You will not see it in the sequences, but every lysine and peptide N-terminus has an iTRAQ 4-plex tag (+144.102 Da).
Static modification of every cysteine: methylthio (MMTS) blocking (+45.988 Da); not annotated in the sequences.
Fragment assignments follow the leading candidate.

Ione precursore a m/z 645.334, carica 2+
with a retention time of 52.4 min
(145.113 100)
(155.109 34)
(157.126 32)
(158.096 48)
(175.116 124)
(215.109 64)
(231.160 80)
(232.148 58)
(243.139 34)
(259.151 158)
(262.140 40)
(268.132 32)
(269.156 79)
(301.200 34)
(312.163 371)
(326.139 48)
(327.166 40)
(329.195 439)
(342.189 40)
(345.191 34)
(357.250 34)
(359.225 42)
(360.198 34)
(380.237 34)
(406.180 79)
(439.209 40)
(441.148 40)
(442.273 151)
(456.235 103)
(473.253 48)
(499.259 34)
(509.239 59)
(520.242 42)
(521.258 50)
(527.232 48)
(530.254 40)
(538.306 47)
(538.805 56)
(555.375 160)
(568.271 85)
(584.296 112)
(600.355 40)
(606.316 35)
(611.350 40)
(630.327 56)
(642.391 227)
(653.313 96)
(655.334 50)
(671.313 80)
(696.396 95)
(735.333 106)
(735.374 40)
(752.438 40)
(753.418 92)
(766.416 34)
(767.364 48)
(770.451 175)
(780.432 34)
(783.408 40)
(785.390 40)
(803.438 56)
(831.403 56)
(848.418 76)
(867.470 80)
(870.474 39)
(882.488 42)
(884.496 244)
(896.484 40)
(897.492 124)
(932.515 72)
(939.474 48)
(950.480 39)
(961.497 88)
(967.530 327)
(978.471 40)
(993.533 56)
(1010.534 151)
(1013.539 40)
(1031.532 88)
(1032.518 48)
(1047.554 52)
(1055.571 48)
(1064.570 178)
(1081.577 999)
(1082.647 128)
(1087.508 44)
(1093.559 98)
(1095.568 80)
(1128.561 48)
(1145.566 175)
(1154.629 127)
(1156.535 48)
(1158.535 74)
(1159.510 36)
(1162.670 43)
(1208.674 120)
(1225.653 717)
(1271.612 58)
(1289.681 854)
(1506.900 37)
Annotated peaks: 175.12 (y1 +R); 329.20 (y3 +PG); 442.27 (y4 +L); 642.39 (y6 +SL); 770.45 (y7 +Q); 884.50 (y8 +N); 1031.53 (y9 +M(+15.99)); 259.15 (b1 +N); 406.18 (b2 +M(+15.99)); 735.33 (b5 +NQS); 848.42 (b6 +L); 961.50 (b7 +L); 158.10 (y1-NH3); 312.16 (y3-NH3); 752.44 (y7-H2O); 753.42 (y7-NH3); 867.47 (y8-NH3); 967.53 (y9-CH4SO); 1013.54 (y9-H2O); 342.19 (b2-CH4SO); 456.24 (b3-CH4SO); 897.49 (b7-CH4SO); 231.16 (a1); 1289.68 (p)
Candidates: {"NM(+15.99)NQSLLPGR": "99%"}
Theoretical neutral mass: 1288.6680 Da
Intensity explained: 40%
Protein match: Major outer membrane protein 40 (omp40, Q9Z4J5)
Species: Acidithiobacillus ferrooxidans
Neutral mass: 1288.653 Da
Stretches of unproven order: P8-G9

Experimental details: Organism of origin: Acidithiobacillus ferrooxidans ATCC 53993. Peptides were produced with trypsin as the protease. Tandem mass spectra were obtained on TripleTOF 5600.